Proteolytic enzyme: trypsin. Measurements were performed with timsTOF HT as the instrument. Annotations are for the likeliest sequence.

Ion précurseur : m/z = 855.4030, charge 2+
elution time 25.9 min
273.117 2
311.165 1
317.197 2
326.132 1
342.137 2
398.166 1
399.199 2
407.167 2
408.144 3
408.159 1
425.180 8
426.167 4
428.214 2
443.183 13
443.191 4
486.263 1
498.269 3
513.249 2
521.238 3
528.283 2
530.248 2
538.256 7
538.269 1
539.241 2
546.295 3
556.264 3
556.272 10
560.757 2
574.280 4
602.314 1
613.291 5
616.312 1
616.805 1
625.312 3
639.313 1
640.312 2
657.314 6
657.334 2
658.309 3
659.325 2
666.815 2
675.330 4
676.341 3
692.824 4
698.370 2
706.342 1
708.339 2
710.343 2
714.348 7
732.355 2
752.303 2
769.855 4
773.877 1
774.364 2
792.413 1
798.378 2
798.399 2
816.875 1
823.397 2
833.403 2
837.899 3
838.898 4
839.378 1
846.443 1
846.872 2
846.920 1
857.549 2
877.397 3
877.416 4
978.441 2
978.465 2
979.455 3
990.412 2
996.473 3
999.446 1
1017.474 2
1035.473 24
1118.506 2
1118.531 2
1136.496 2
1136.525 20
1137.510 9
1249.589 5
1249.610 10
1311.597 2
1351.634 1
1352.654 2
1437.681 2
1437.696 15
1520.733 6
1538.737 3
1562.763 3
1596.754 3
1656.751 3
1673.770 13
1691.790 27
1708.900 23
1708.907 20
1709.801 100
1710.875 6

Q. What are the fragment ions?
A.
mz,ion
273.117,b3
342.137,b4-H2O
399.199,y3
443.191,b5-H2O
498.269,y4
556.272,b6-H2O
574.280,b6
613.291,y5
616.312,y11-H2O^2
616.805,y11-NH3^2
625.312,y11^2
657.314,b7-H2O
658.309,b7-NH3
666.815,y12-H2O^2
675.330,b7
710.343,y13-H2O^2
714.348,y6
732.355,b8
769.855,y14^2
798.378,y15^2
833.403,b9
846.872,prec-NH3^2
877.397,y7
978.441,y8
979.455,b10-NH3
996.473,b10
1017.474,y9-H2O
1035.473,y9
1118.506,y10-H2O
1136.525,y10
1249.610,y11
1311.597,b13
1437.681,y13
1520.733,y14-H2O
1538.737,y14
1709.801,prec

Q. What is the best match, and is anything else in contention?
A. NGTSTITGTYTDVN[Deamidated]HK
Posterior probability: 95%
Also possible: n/a